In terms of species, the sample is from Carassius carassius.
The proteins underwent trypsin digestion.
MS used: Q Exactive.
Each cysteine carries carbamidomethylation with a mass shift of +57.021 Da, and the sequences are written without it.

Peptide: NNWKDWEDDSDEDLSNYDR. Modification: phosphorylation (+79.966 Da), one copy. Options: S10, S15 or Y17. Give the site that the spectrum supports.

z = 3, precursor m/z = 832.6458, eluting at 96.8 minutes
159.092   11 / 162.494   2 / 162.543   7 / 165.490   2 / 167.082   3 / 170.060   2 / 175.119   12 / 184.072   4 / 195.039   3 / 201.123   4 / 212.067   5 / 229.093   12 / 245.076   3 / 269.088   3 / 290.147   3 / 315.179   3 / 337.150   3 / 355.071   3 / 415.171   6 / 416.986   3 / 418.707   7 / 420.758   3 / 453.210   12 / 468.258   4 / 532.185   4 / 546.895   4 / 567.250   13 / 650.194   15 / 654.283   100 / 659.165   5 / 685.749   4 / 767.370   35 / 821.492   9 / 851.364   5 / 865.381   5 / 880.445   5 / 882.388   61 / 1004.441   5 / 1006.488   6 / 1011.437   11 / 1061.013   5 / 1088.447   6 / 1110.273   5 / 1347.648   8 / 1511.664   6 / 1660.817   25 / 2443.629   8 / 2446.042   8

y5 at 654.283, y6 at 767.370 and y7 at 882.388 can be matched with the modification on S10, but not with it on S15. For y5 at 654.283, y6 at 767.370 and y7 at 882.388, S10 gives a match and placement on Y17 gives none. It is on S10, making the peptide NNWKDWEDDS[Phospho]DEDLSNYDR.

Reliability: 0.99
Explained peaks:
imm W 159.092
y1 175.119
int LS 201.123
b2-17 212.067
b2 229.093
int ED 245.076
y2 290.147
int WK 315.179
b3 415.171
y3 453.210
y4 567.250
y5 654.283
y6 767.370
y7-17 865.381
y7 882.388
y8 1011.437
b8 1088.447